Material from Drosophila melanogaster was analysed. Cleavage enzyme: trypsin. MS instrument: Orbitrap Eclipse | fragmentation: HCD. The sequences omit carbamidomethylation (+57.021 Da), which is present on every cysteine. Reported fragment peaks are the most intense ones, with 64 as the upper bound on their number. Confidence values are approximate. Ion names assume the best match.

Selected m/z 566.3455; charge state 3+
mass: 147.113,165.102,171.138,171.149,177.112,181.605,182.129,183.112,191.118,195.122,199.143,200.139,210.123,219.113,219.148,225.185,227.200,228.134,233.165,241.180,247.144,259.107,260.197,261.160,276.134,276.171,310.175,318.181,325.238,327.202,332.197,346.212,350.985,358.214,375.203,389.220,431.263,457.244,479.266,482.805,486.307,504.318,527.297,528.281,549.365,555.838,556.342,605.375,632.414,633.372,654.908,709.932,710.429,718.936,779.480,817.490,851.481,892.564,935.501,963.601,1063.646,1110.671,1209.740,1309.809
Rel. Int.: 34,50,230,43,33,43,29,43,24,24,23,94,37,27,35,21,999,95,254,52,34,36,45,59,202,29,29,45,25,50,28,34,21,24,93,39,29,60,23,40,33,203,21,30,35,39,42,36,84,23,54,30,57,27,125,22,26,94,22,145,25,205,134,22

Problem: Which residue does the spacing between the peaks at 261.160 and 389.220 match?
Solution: The two peaks differ by 128.060; this matches glutamine (Q), residue mass 128.059.

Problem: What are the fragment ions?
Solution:
147.113,y1
233.165,a2
260.197,y2
261.160,b2
318.181,int. VFA
327.202,int. QVV
332.197,int. FAL
346.212,int. VVF
358.214,int. PFL
375.203,int. FQV
389.220,b3
431.263,int. VFAL
479.266,int. FALF
486.307,y4-H2O
504.318,y4
555.838,y9 2+
556.342,y9 2+ M+1
605.375,y10 2+
632.414,y5
654.908,y11 2+
710.429,y12-NH3 2+
718.936,y12 2+
779.480,y6
892.564,y7
963.601,y8
1110.671,y9
1209.740,y10

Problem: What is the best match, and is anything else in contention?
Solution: IFQVVFALFKPFLK, confident

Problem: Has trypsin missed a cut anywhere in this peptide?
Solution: Missed sites: 0.